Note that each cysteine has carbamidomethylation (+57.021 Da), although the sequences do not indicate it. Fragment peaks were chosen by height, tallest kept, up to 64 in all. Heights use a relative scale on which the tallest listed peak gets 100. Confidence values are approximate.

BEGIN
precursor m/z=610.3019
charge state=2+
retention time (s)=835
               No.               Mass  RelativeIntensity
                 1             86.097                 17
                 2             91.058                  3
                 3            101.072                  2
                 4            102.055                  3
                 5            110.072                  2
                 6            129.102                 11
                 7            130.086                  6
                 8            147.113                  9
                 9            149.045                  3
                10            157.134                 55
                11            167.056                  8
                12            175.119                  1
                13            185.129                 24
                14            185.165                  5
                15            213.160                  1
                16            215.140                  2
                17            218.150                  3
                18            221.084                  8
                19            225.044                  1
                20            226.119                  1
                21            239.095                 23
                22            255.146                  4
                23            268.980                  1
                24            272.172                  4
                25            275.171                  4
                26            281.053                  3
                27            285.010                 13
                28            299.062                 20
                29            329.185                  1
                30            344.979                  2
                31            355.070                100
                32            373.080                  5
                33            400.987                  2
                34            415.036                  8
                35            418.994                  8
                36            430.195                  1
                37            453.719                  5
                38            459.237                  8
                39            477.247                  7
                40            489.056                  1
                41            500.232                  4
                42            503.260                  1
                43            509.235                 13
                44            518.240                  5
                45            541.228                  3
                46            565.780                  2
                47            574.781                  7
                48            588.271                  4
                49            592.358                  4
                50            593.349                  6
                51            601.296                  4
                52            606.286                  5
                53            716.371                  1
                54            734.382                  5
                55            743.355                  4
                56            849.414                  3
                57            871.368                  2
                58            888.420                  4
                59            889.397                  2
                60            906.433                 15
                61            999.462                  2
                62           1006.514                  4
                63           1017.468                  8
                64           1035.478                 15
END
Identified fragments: 147.113 -> y1 +K, 218.150 -> y2 +A, 275.171 -> y3 +G, 477.247 -> y4 +W[Oxidation], 606.286 -> y5 +E, 734.382 -> y6 +K, 849.414 -> y7 +D, 906.433 -> y8 +G, 453.719 -> y8++, 1035.478 -> y9 +E, 518.240 -> y9++, 574.781 -> y10++ +L, 185.129 -> b2 +AL, 743.355 -> b7, 129.102 -> y1-H2O, 130.086 -> y1-NH3, 459.237 -> y4-H2O, 588.271 -> y5-H2O, 716.371 -> y6-H2O, 888.420 -> y8-H2O, 889.397 -> y8-NH3, 1017.468 -> y9-H2O, 509.235 -> y9-H2O++, 565.780 -> y10-H2O++, 157.134 -> a2, 601.296 -> precursor-H2O++, 430.195 -> int. EGDK, 86.097 -> imm. L/I, 102.055 -> imm. E
Suggested sequence: ALEGDKEW[Oxidation]GAK - 90%
PTMs: oxidation on W8
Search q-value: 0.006
Protein match: Elongation factor Tu (tuf, Q0RRS3)
Residues: 180-190
Protein's organism: Frankia alni
Precursor neutral mass: 1218.589 Da

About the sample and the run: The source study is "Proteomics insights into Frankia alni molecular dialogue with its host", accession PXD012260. Sample species: Frankia alni ACN14a. Cleavage enzyme: trypsin. The mass spectrometer was Q Exactive.